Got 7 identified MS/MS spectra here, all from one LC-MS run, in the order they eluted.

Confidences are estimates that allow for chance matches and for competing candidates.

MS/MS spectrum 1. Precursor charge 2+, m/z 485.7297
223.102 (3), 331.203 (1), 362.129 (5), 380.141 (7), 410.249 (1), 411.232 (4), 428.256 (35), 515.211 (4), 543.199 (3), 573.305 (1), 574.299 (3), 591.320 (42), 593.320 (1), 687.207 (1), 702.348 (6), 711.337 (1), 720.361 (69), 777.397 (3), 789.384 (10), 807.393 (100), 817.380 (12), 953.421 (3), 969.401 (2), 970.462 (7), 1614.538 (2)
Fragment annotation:
- 331.203: y3
- 428.256: y4
- 591.320: y5
- 720.361: y6
- 807.393: y7
- 380.141: b3
- 543.199: b4
- 410.249: y4-H2O
- 411.232: y4-NH3
- 574.299: y5-NH3
- 702.348: y6-H2O
- 789.384: y7-H2O
- 362.129: b3-H2O
- 223.102: a2
- 515.211: a4
Assignment: YSEYPGVR, 99%
Monoisotopic mass: 969.4556 Da | Share of listed intensity explained: 89% | From protein: Pyruvate decarboxylase (PDIGIT_LOCUS11556, A0A9W4UQC2) | Residues: 327-334 | Organism: Periconia digitata

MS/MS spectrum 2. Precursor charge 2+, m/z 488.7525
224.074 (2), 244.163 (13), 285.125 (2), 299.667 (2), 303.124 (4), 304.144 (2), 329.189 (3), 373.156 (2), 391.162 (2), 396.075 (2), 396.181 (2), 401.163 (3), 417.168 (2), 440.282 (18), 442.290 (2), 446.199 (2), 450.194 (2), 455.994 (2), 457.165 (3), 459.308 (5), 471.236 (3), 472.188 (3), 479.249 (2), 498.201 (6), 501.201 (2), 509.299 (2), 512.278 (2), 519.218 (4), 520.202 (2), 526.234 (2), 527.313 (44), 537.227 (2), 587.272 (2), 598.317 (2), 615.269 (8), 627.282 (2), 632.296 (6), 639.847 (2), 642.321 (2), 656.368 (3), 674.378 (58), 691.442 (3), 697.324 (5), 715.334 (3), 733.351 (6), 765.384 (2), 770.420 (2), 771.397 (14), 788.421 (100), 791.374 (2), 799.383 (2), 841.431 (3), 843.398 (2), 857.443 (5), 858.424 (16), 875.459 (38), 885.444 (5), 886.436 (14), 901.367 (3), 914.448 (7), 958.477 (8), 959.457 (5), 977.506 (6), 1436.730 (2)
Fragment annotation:
- 244.163: y2
- 440.282: y4
- 527.313: y5
- 674.378: y6
- 788.421: y7
- 875.459: y8
- 303.124: b3
- 450.194: b4
- 537.227: b5
- 733.351: b7
- 509.299: y5-H2O
- 656.368: y6-H2O
- 770.420: y7-H2O
- 771.397: y7-NH3
- 857.443: y8-H2O
- 858.424: y8-NH3
- 519.218: b5-H2O
- 520.202: b5-NH3
- 715.334: b7-H2O
- 446.199: int NFSP
Assignment: TSNFSPVPK, 99%
Monoisotopic mass: 975.5025 Da | Share of listed intensity explained: 70% | From protein: NADH dehydrogenase [ubiquinone] iron-sulfur protein 4, mitochondrial (PDIGIT_LOCUS5568, A0A9W4UAA2) | Residues: 85-93 | Organism: Periconia digitata

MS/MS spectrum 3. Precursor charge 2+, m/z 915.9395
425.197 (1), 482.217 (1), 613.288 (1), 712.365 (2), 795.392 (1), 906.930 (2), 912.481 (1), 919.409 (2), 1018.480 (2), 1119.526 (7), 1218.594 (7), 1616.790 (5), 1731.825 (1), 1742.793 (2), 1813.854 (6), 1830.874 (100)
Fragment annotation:
- 425.197: y3
- 919.409: y7
- 1018.480: y8
- 1119.526: y9
- 1218.594: y10
- 1616.790: y14
- 1731.825: y15
- 613.288: b6
- 712.365: b7
- 912.481: b9
- 795.392: b8-H2O
- 906.930: parent-H2O++
- 1830.874: parent
Assignment: VDNNGIVTVEDHIYDK, 90%
Monoisotopic mass: 1829.8796 Da | Share of listed intensity explained: 94% | From protein: Acetyl-CoA carboxylase (PDIGIT_LOCUS14236, A0A9W4UQD9) | Residues: 211-226 | Organism: Periconia digitata

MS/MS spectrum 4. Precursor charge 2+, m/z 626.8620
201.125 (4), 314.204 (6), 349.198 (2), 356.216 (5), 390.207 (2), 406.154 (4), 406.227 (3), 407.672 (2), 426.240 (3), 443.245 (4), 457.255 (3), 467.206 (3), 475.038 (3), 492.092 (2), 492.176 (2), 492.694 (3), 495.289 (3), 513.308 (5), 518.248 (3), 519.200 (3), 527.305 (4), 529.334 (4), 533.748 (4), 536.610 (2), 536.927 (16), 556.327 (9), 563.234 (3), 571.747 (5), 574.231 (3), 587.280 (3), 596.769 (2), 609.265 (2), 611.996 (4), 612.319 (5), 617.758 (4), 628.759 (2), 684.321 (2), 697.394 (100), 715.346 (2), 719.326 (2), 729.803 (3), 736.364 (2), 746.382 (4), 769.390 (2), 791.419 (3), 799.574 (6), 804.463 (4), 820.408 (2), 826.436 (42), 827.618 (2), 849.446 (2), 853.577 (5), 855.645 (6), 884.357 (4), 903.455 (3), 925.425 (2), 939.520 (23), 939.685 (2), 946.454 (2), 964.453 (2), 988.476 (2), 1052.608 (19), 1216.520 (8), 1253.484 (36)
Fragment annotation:
- 513.308: y4
- 697.394: y6
- 349.198: y6++
- 826.436: y7
- 939.520: y8
- 1052.608: y9
- 201.125: b2
- 314.204: b3
- 556.327: b5
- 356.216: int LIE
Assignment: TVLIEPSPQLR, 99%
Monoisotopic mass: 1251.7187 Da | Share of listed intensity explained: 49% | From protein: Synaptobrevin (PDIGIT_LOCUS5402, A0A9W4UB16) | Residues: 28-38 | Organism: Periconia digitata

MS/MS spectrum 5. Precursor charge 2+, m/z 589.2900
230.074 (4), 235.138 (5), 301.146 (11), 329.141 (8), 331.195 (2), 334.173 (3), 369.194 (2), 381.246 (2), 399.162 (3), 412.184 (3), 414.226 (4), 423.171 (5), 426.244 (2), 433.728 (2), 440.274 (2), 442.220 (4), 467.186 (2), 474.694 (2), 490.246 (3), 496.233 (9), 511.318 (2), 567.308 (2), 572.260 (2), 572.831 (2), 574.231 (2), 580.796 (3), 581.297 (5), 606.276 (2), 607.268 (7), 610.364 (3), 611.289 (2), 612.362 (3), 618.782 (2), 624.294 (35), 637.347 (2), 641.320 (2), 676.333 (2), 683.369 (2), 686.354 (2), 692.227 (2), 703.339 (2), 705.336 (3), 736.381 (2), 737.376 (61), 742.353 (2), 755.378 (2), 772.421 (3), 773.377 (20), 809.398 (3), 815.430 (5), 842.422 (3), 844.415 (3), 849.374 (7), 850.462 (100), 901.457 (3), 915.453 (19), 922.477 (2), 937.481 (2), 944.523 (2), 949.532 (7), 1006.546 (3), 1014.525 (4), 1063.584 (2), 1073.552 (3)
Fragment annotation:
- 490.246: y4
- 676.333: y5
- 773.377: y6
- 844.415: y7
- 915.453: y8
- 1014.525: y9
- 334.173: b3
- 755.378: y6-H2O
Assignment: YVAAPWDVEK, 90%
Monoisotopic mass: 1176.5815 Da | Share of listed intensity explained: 13% | From protein: Uncharacterized protein (PDIGIT_LOCUS15170, A0A9W4UV03) | Residues: 350-359 | Organism: Periconia digitata
Another precursor seems to contribute: DGGVLLQAYDK/2 at m/z 589.80, with b3 230.074, b4 329.141, y5 624.294, b7 683.369, y6 737.376, y7 850.462, y8 949.532, y9 1006.546

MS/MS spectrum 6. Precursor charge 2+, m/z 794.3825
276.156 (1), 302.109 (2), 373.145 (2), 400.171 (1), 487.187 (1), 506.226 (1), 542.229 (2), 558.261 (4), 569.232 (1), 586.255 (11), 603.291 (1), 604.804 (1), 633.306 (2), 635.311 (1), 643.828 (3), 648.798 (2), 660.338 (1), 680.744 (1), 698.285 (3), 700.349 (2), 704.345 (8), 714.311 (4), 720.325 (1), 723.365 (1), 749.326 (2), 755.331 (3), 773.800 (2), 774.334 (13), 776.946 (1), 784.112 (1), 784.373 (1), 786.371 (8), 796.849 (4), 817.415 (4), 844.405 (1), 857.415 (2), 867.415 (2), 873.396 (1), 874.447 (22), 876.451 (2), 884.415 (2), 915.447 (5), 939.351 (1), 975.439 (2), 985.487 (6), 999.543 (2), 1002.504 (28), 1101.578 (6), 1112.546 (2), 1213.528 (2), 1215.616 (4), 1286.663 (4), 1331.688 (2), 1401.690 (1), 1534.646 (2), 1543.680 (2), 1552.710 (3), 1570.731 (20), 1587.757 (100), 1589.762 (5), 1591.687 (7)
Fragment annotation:
- 276.156: y2
- 633.306: y5
- 704.345: y6
- 817.415: y7
- 874.447: y8
- 1002.504: y9
- 1101.578: y10
- 1215.616: y11
- 1286.663: y12
- 643.828: y12++
- 1401.690: y13
- 302.109: b2
- 373.145: b3
- 487.187: b4
- 586.255: b5
- 714.311: b6
- 884.415: b8
- 1213.528: b11
- 857.415: y8-NH3
- 985.487: y9-NH3
- 635.311: y12-NH3++
- 569.232: b5-NH3
- 867.415: b8-NH3
- 558.261: a5
- 1587.757: parent
Assignment: WDANVQGLAEEVEK, 99%
Monoisotopic mass: 1586.7577 Da | Share of listed intensity explained: 67% | From protein: COP9 signalosome complex subunit 4 (PDIGIT_LOCUS2306, A0A9W4XLB5) | Residues: 385-398 | Organism: Periconia digitata

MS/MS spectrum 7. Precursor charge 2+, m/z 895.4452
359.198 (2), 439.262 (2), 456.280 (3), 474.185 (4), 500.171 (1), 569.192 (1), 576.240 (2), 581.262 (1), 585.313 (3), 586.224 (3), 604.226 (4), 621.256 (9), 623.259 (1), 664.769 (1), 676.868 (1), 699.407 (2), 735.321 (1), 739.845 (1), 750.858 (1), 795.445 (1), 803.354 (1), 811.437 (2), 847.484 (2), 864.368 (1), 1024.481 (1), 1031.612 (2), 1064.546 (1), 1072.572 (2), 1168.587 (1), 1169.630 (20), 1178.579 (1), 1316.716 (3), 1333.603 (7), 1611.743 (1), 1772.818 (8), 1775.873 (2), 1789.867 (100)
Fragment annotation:
- 359.198: y3
- 699.407: y7
- 1072.572: y10
- 1169.630: y11
- 585.313: y11++
- 1316.716: y12
- 474.185: b5
- 621.256: b6
- 604.226: b6-NH3
- 1789.867: parent
Assignment: SGSNQFPPEFGGLLPSR, 90%
Monoisotopic mass: 1788.8795 Da | Share of listed intensity explained: 74% | From protein: Uncharacterized protein (PDIGIT_LOCUS6694, A0A9W4UCF4) | Residues: 1123-1139 | Organism: Periconia digitata

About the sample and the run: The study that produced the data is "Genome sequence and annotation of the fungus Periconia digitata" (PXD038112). Species of origin: Periconia digitata. Peptides were generated by digestion with trypsin. Run on timsTOF Pro.